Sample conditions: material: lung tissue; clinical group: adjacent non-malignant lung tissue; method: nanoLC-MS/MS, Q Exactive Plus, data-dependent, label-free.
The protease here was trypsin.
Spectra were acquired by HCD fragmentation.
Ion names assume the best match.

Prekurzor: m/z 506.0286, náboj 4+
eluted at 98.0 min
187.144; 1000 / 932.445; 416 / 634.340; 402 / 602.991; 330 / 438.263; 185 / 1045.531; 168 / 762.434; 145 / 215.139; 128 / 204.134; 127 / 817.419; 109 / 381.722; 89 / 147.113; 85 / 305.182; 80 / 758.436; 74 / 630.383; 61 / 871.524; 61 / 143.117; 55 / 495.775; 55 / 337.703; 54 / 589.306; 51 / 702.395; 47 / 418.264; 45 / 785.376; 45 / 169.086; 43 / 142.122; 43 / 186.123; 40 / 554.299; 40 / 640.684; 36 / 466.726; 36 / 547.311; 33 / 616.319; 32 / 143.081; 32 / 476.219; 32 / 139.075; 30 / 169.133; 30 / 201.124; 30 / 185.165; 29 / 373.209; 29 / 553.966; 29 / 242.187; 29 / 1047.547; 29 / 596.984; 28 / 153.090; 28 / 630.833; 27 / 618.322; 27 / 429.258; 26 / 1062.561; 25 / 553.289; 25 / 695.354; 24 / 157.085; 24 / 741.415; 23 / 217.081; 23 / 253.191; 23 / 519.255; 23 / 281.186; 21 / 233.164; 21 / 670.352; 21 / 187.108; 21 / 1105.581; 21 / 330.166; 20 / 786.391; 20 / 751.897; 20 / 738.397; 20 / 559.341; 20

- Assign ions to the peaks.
  147.11 = y1 +K | 204.13 = y2 +G | 305.18 = y3 +T | 418.26 = y4 +L | 547.31 = y5 +E | 634.34 = y6 +S | 762.43 = y7 +K | 381.72 = y7 2+ | 438.26 = y8 2+ +L | 495.78 = y9 2+ +D | 1105.58 = y10 +D | 553.29 = y10 2+ | 553.97 = y15 3+ | 602.99 = y16 3+ +F | 640.68 = y17 3+ +L | 215.14 = b2 +TL | 186.12 = y2-H2O | 187.11 = y2-NH3 | 201.12 = y4-NH3 2+ | 373.21 = y7-NH3 2+ | 429.26 = y8-H2O 2+ | 187.14 = a2 | 217.08 = int. SE | 242.19 = int. LK | 330.17 = int. SEL | 554.30 = y15 3+ iso1

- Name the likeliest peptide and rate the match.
  1. TLFGRDLLDDLKSELTGK (confident)

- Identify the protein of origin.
  Annexin A5 (ANXA5, P08758), residues 59 to 76.

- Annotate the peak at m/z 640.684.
  For m/z 640.684, the assignment is y17 3+: the last 17 residues (LFGRDLLDDLKSELTGK), charge 3+.

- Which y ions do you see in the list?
  y1, y2, y3, y4, y5, y6, y7, y8, y9, y10, y15, y16 and y17.